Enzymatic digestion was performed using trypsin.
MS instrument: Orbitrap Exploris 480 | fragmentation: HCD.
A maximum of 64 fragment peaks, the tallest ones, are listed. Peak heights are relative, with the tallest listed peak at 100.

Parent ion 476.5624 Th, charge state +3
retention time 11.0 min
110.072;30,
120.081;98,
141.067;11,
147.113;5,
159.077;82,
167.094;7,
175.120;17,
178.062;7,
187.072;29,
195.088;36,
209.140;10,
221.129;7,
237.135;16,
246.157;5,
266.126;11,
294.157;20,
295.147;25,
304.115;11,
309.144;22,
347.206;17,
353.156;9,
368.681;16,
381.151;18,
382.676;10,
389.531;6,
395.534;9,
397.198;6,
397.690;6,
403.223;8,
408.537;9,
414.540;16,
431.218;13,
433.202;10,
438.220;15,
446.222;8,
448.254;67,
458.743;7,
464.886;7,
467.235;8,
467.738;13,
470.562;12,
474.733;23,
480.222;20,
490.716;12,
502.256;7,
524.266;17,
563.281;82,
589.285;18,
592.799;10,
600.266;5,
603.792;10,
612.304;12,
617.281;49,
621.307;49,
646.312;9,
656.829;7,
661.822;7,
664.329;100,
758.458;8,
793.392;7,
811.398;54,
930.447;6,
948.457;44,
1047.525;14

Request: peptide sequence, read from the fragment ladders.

Precursor neutral mass is 1426.665 Da (m/z 476.5624, charge state 3+).

y series | from C-terminus | start H2O + H+ (19.018):
y1 175.120: +156.102 = R
y2 246.157: +71.037 = A
y3 347.206: +101.049 = T
y4 448.254: +101.048 = T
y5 563.281: +115.027 = D
y6 664.329: +101.048 = T
y7 811.398: +147.069 = F
y8 948.457: +137.059 = H
y9 1047.525: +99.068 = V
Intact peptide (MH+) less the final y ion: 380.15 = a gap of unknown composition

Reading the b ions from the N-terminus, with a proton (1.007) as the start:
b ion 187.072: +186.065 = maybe W, or A + D, or E + G; order not shown
b ion 381.151: +194.079 = maybe G + H; order not shown
b ion 480.222: +99.071 = V
b ion 617.281: +137.059 = H

These singly charged ions give only part of the sequence: [gap 186.065][gap 194.079]VHFTDTTAR.

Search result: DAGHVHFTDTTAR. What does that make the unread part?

186.065 = DA (calculated 186.064)
194.079 = GH (calculated 194.080)
Whole peptide: calculated 1426.659 Da, measured 1426.665.

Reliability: firm, 99%
Ions assigned:
110.072,imm(H)
120.081,imm(F)
159.077,a2
167.094,internal GH-CO
175.120,y1
187.072,b2
195.088,internal GH
209.140,internal HV-CO
237.135,internal HV
246.157,y2
266.126,internal AGH
294.157,internal GHV
309.144,b6^2
347.206,y3
353.156,a4
381.151,b4
382.676,b7^2
395.534,y10^3
397.198,y7-H2O^2
397.690,y7-NH3^2
414.540,y11^3
431.218,internal GHVH
433.202,b8^2
438.220,y12^3
448.254,y4
470.562,prec-H2O^3
474.733,y8^2
480.222,b5
490.716,b9^2
524.266,y9^2
563.281,y5
589.285,a6
592.799,y10^2
612.304,y11-H2O^2
617.281,b6
621.307,y11^2
646.312,y6-H2O
656.829,y12^2
664.329,y6
793.392,y7-H2O
811.398,y7
930.447,y8-H2O
948.457,y8
1047.525,y9